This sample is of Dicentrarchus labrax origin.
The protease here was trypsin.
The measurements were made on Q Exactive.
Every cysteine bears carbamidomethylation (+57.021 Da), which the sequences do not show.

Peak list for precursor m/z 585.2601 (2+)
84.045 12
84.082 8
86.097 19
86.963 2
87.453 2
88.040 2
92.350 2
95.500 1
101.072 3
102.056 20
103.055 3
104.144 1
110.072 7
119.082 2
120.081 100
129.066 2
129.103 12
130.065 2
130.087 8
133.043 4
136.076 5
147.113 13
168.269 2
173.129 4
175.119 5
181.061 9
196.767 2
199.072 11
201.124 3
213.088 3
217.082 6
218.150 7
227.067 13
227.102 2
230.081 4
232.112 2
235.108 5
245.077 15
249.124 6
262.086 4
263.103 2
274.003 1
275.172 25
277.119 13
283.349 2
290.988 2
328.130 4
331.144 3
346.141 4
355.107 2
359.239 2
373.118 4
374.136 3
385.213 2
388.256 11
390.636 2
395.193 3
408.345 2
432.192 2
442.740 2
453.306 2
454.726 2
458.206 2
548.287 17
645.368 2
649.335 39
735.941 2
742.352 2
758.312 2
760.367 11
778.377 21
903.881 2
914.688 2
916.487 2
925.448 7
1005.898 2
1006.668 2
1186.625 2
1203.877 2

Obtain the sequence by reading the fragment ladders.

Converting the precursor at m/z 585.2601 (2+) to neutral mass gives 1168.506 Da.

With water plus a proton (19.018) as the starting point, the y ladder from the C-terminus reads:
y1 147.113: +128.095 = K
y2 218.150: +71.037 = A
y3 275.172: +57.022 = G
y4 388.256: +113.084 = L/I
y5 548.287: +160.031 = C(+57.02)
y6 649.335: +101.048 = T
y7 778.377: +129.042 = E
y8 925.448: +147.071 = F
Step from the last y ion to MH+: 244.06 = a gap (could be D + E, in either order)

Combined: [gap 244.06]FETCLGAK. These steps give only the mass of each gap. Each L may be isoleucine.

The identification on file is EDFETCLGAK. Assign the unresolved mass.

Gap 244.06 -> ED (244.070)
Calculated mass 1168.507 Da; observed 1168.506 Da.

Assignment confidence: high
Interpreted peaks: 84.045: immonium E-H2O, 84.082: immonium K-NH3, 86.097: immonium L/I, 88.040: immonium D, 101.072: int. GA-CO, 102.056: a_1+, 120.081: immonium F, 129.066: int. GA, 129.103: y_1-H2O+, 130.087: y_1-NH3+, 133.043: immonium C(cam), 147.113: y_1+, 201.124: y_2-NH3+, 217.082: a_2+, 218.150: y_2+, 227.067: b_2-H2O+, 235.108: int. DF-CO, 245.077: b_2+, 249.124: int. FE-CO, 262.086: int. TC, 263.103: int. DF, 275.172: y_3+, 277.119: int. FE, 331.144: int. CLG, 374.136: b_3-H2O+, 388.256: y_4+, 432.192: int. TCLG, 548.287: y_5+, 649.335: y_6+, 760.367: y_7-H2O+, 778.377: y_7+, 925.448: y_8+